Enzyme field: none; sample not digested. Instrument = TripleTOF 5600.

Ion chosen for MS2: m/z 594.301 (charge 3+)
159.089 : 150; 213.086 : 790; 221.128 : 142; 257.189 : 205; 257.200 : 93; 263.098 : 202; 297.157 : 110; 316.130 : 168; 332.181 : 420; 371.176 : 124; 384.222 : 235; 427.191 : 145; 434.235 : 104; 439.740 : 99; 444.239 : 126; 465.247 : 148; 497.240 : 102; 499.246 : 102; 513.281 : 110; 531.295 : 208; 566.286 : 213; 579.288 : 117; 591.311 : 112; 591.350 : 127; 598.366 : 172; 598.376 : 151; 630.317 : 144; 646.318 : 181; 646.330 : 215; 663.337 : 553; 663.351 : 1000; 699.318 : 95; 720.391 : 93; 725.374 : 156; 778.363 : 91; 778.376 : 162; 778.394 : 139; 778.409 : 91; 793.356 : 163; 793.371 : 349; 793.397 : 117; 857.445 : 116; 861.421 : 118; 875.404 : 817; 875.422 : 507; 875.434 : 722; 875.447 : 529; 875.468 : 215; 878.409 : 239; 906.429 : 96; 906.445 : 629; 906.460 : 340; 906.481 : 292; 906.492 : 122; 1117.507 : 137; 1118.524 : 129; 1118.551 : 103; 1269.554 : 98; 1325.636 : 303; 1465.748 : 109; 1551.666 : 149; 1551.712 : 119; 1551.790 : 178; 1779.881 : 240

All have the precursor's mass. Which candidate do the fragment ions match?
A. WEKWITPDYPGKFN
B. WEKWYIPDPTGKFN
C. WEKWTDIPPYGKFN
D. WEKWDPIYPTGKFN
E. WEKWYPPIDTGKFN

Option B: WEKWYIPDPTGKFN. Matched fragment ions of the b and y series: 6 for A, 13 for B, 6 for C, 9 for D and 7 for E.

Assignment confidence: 0.99
Annotated peaks: 159.089 is Imm-W; 263.098 is y2-NH3; 316.130 is b2; 332.181 is y6++; 384.222 is int PTGK; 427.191 is b3-NH3; 434.235 is int TGKF; 444.239 is b3; 465.247 is y4; 531.295 is int PTGKF; 566.286 is y5; 630.317 is b4; 646.318 is y6-NH3; 663.351 is y6; 778.376 is y7; 793.371 is b5; 857.445 is y8-H2O; 875.422 is y8; 906.445 is b6; 1118.524 is b8; 1465.748 is y12